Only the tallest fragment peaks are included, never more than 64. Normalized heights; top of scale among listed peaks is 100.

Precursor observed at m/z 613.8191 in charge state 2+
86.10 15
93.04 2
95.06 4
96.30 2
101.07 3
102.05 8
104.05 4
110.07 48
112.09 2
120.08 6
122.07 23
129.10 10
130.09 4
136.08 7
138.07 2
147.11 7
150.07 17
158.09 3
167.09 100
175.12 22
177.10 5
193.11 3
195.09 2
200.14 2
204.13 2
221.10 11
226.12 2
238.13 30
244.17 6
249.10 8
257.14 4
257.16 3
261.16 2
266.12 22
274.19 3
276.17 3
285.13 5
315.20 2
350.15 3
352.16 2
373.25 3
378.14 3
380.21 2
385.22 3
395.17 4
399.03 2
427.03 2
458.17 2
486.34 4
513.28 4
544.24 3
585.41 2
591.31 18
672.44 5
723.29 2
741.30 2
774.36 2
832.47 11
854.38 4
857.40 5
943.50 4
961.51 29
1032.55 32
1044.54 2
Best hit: [Carbamidomethyl]-HAEC[Carbamidomethyl]SVLVVR, 55%; else H[Carbamidomethyl]AEC[Carbamidomethyl]SVLVVR, 35%
Source protein: Universal stress protein F (uspF, P0A4P7) | Neutral mass: 1225.624 Da
Explained peaks, assuming the first: 175.12 y1 | 274.19 y2 | 373.25 y3 | 486.34 y4 | 585.41 y5 | 672.44 y6 | 832.47 y7 | 961.51 y8 | 1032.55 y9 | 195.09 b1 | 266.12 b2 | 395.17 b3 | 741.30 b6 | 854.38 b7 | 158.09 y1-NH3 | 257.16 y2-NH3 | 943.50 y8-H2O | 723.29 b6-H2O | 167.09 a1 | 238.13 a2 | 86.10 immonium L/I | 102.05 immonium E | 110.07 immonium H | 112.09 immonium R-NH3

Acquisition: Species sampled: Escherichia coli. The peptides result from digestion with trypsin. Mass spectrometer Q Exactive, fragmentation HCD.